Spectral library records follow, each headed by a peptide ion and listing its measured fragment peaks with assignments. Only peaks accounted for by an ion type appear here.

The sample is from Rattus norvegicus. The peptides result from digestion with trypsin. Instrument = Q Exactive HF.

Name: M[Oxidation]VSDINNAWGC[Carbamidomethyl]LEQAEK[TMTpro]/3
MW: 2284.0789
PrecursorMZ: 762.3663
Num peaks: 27
159.092 525 Imm-W
218.059 164 internal GC[Carbamidomethyl]
219.116 342 a2
243.134 116 internal LE
247.111 187 b2
305.214 126 intact tag
331.143 84 internal GC[Carbamidomethyl]L
404.138 100 internal WGC[Carbamidomethyl]
449.170 212 b4
451.320 859 y1
534.259 84 a5
562.254 98 b5
562.352 252 y2-H2O
580.362 961 y2
651.400 999 y3
773.314 85 b7-NH3
779.458 424 y4
790.340 164 b7
797.381 91 b8-CH4SO
844.351 211 b8-NH3
861.377 447 b8
890.488 115 y5-H2O
908.501 309 y5
1030.431 88 b9-NH3
1047.456 94 b9
1104.477 84 b10
1238.638 88 y8
P(correct): 99%

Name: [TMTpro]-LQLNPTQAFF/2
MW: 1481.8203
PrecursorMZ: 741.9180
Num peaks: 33
120.081 212 Imm-F
166.086 29 y1
171.113 36 internal PT-CO
172.108 20 internal QA-CO
181.097 74 internal PT-H2O
191.118 56 internal AF-CO
199.108 30 internal PT
200.103 27 internal QA
219.113 24 internal AF
228.134 27 internal LN
305.214 16 intact tag
309.156 89 internal PTQ-H2O
313.155 71 y2
327.166 104 internal PTQ
347.171 16 internal QAF
390.304 21 a1
398.203 68 internal PTQA
418.298 104 b1
518.362 18 a2
546.357 257 b2
631.447 32 a3
659.441 285 b3
745.489 75 a4
756.457 21 b4-NH3
773.484 999 b4
870.536 31 b5
943.588 21 a6
953.573 114 b6-H2O
971.585 123 b6
1081.630 44 b7-H2O
1099.643 55 b7
1152.666 31 b8-H2O
1170.680 174 b8
P(correct): 99%

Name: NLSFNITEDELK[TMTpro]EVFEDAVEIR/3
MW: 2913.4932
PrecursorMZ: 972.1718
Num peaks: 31
120.081 130 Imm-F
175.119 126 y1
200.139 584 a2
211.108 105 b2-NH3
228.134 382 b2
262.119 83 internal FN
288.203 188 y2
297.156 278 b3-H2O
315.166 104 b3
349.151 97 internal SFN
587.351 408 y5
702.378 130 y6
831.420 128 y7
978.489 476 y8
1077.558 224 y9
1206.600 274 y10
1638.903 259 y11
1751.986 181 y12
1863.019 66 y13-H2O
1881.029 303 y13
1996.056 280 y14
2107.088 72 y15-H2O
2125.098 263 y15
2208.135 73 y16-H2O
2226.146 999 y16
2339.231 273 y17
2435.252 90 y18-H2O
2453.273 321 y18
2600.343 219 y19
2669.356 79 y20-H2O
2687.374 329 y20
P(correct): 99%

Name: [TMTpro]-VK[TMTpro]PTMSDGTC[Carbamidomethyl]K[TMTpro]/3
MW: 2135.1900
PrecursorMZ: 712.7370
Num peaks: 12
305.214 423 intact tag
404.283 435 b1
451.320 815 y1
611.351 307 y2
769.420 814 y4
836.585 639 b2
971.477 383 y6
1034.686 223 b4
1165.725 234 b5
1300.620 999 y9
1367.786 667 b7
1732.923 425 y10
P(correct): 99%

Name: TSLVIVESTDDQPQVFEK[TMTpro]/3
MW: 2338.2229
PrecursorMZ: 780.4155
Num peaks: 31
120.081 110 Imm-F
171.076 49 b2-H2O
185.165 82 internal LV-CO
189.087 83 b2
198.124 61 internal QP-CO
201.123 40 internal SL
213.160 99 internal LV
226.119 378 internal QP
284.161 399 b3-H2O
300.192 40 internal SLV
302.171 253 b3
325.187 132 internal PQV
373.245 96 a4
383.229 83 b4-H2O
401.240 305 b4
419.141 36 internal STDD
451.320 415 y1
486.328 43 a5
496.313 81 b5-H2O
514.324 121 b5
562.352 62 y2-H2O
580.363 438 y2
613.392 54 b6
727.431 999 y3
742.435 36 b7
826.499 390 y4
936.546 37 y5-H2O
937.531 62 y5-NH3
954.558 64 y5
1034.584 65 y6-NH3
1051.611 478 y6
P(correct): 99%

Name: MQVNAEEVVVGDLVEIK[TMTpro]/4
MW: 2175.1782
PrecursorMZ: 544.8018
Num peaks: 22
171.149 127 internal VV-CO
199.144 107 internal VV
201.123 105 internal EV-CO
229.118 106 internal EV
260.107 235 b2
272.124 273 internal VGD
286.138 156 internal GDL
305.215 101 intact tag
359.175 75 b3
371.193 82 internal VVGD
385.208 120 internal VGDL
444.173 54 internal NAEE
451.320 999 y1
564.404 323 y2
673.298 58 b6
675.437 90 y3-H2O
693.447 280 y3
785.314 55 b7-NH3
792.515 69 y4
802.340 213 b7
901.409 145 b8
1000.478 78 b9
P(correct): 99%